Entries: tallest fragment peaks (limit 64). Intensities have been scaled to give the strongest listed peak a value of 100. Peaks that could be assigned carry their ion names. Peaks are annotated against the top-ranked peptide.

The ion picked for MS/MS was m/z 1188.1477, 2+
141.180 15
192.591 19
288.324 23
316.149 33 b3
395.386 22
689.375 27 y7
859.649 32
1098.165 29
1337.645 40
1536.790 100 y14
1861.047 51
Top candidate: SDLLSPLLSLGQYLWAASLAEK 60%
Observed mass: 2374.281 Da

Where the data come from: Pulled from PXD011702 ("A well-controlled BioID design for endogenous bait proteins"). Species of origin: Homo sapiens. The study develops a BioID proximity-labelling design for endogenous p53 in which a T2A-BirA* module is knocked into the TP53 locus and a base editor converts T2A cleavage into a p53-BirA* fusion, giving isogenic control and bait populations. Endogenous-design samples are compared with forced overexpression of p53-BirA* and parental controls by label-free quantification after doxorubicin treatment, in biological triplicate. Recorded for this sample: strain: HCT116; material: cells; treatment: doxorubicin and biotin; dose: doxorubicin 1 µM; biotin 50 µM; time: 24 h; medium: McCoy's 5A with dialyzed FBS; extract: streptavidin enrichment of biotinylated proteins. Proteolysis: trypsin. The instrument was Q Exactive. The software merged each recognised isotope cluster into one peak at charge 1.